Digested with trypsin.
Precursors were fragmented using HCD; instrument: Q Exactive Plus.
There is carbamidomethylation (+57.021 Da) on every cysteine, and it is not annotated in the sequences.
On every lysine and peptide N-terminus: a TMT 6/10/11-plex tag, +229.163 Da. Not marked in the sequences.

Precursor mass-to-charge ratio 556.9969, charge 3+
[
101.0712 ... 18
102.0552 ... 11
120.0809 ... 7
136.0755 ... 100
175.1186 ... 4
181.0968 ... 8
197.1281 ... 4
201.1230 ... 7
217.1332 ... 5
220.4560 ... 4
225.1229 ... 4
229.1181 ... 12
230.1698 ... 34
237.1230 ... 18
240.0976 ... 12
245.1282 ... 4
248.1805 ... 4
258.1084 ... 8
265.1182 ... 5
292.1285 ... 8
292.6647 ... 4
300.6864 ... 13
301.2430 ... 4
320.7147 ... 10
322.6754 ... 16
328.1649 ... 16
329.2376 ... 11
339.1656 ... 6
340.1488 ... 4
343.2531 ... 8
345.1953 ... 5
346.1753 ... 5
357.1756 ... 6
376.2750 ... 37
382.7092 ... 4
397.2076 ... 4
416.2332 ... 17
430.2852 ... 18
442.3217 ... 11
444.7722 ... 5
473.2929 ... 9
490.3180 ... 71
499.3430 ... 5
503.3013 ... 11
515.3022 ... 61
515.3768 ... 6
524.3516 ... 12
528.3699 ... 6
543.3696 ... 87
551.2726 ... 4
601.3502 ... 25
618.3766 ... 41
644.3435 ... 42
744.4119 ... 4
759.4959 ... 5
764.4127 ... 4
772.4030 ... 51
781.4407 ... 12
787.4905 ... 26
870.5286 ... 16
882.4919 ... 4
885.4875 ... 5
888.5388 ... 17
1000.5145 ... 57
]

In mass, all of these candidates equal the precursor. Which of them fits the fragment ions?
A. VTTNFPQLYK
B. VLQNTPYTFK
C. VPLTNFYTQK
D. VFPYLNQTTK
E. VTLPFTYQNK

Answer: E
The b and y ions that match come to 3 for A, 3 for B, 2 for C, 2 for D and 10 for E.

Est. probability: 0.99
Fragment ions: 101.0712 Imm-Q; 120.0809 Imm-F; 136.0755 Imm-Y; 217.1332 internal PF-CO; 230.1698 tag ion; 237.1230 internal TY-CO; 245.1282 internal PF; 265.1182 internal TY; 292.1285 internal YQ; 301.2430 a1+; 328.1649 internal PFT-H2O; 329.2376 b1+; 346.1753 internal PFT; 376.2750 y1+; 382.7092 y4-NH3++; 430.2852 b2+; 473.2929 y2-NH3+; 490.3180 y2+; 515.3768 a3+; 543.3696 b3+; 601.3502 y3-NH3+; 618.3766 y3+; 759.4959 a5+; 764.4127 y4-NH3+; 781.4407 y4+; 787.4905 b5+; 870.5286 b6-H2O+; 882.4919 y5+; 888.5388 b6+